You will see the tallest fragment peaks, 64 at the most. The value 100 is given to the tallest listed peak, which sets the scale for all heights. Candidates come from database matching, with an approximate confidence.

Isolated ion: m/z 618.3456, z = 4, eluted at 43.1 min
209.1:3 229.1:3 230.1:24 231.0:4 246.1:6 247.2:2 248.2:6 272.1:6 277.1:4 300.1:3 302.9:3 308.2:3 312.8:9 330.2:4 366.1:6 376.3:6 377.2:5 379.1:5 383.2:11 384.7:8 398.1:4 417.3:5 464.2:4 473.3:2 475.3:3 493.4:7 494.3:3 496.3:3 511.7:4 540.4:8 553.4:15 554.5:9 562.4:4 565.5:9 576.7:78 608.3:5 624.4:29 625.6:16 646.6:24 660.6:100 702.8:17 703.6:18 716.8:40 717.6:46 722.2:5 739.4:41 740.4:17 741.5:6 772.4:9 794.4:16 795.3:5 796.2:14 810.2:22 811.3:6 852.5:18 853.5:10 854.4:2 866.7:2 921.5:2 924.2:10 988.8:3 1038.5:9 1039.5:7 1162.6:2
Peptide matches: {"(+229.16)-FSTGGDK(+229.16)PAIWLDAGIHAR": 0.99}
Calculated mass: 2469.3534 Da | Error: -0.1 ppm | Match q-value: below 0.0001 | Protein match: Carboxypeptidase A2 (Cpa2, Q504N0) | Residues: 161-179 | Protein's organism: Mus musculus | Measured neutral mass: 2469.353 Da | Residues the ladder does not order: F1-S2, T3-D6, K7-I10, A18-R19
Peaks accounted for: 246.1 -> y2; 277.1 -> y5²⁺; 312.8 -> y6²⁺; 383.2 -> y3; 464.2 -> b2; 496.3 -> y4; 553.4 -> y5; 576.7 -> y10²⁺ or b7²⁺; 624.4 -> y6; 660.6 -> b9²⁺ or y12²⁺; 716.8 -> b10²⁺; 739.4 -> y7; 740.4 -> y7+i; 794.4 -> b6; 795.3 -> b6+i; 810.2 -> b11²⁺; 852.5 -> y8; 853.5 -> y8+i; 866.7 -> b12²⁺; 924.2 -> b13²⁺; 1038.5 -> y9; 1039.5 -> y9+i

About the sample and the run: The material is from Mus musculus. Proteolytic enzyme: trypsin. The measurements were made on Orbitrap Eclipse. Fragment masses are of low resolution, good to about 0.5 m/z.